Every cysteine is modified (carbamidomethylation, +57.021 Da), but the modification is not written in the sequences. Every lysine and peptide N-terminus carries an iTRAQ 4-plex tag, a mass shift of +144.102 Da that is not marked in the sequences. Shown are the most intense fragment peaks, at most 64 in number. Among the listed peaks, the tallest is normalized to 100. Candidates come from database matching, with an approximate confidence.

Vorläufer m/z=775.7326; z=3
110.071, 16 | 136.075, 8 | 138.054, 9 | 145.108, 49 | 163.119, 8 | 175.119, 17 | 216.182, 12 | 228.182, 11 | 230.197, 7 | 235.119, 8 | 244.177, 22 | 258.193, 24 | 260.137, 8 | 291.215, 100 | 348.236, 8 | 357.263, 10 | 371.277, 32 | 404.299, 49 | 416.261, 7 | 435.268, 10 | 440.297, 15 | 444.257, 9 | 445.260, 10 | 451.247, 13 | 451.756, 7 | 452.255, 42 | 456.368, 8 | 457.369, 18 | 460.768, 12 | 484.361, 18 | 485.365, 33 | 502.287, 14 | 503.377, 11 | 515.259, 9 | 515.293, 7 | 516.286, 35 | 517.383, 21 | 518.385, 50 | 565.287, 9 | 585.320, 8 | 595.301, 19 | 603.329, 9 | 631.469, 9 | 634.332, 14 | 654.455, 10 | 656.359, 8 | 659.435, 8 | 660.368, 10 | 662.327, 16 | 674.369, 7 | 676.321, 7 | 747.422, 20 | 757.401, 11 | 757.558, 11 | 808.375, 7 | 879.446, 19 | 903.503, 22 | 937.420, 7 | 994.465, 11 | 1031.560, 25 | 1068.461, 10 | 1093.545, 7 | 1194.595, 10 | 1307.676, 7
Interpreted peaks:
291.215 y1
451.247 y2
565.287 y3
808.375 y5
937.420 y6
1068.461 y7
659.435 b3
903.503 b5
452.255 b5++
1031.560 b6
516.286 b6++
676.321 y4-NH3
145.108 intact tag
Possible identities:
1. KLEEDQIIMEDQNCK	0.98
Mods: only the fixed ones; Chemical formula: C89[13C]9H165N24[15N]3O33S2; Calculated mass: 2324.1718 Da; Error: +1.8 ppm; Share of listed intensity explained: 32%; Backbone bonds with an ion: 9 of 14; Protein match: Myosin-9 (Myh9, Q8VDD5); Protein positions: 975-989; Precursor neutral mass: 2324.176 Da

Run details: Sample: Mus musculus. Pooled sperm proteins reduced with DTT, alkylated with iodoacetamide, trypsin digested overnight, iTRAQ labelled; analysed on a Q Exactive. Experimental condition: material: sperm; itraq mix: Cmtm4 knockout and wild type. Enzyme used for proteolysis: trypsin. Instrument: Q Exactive.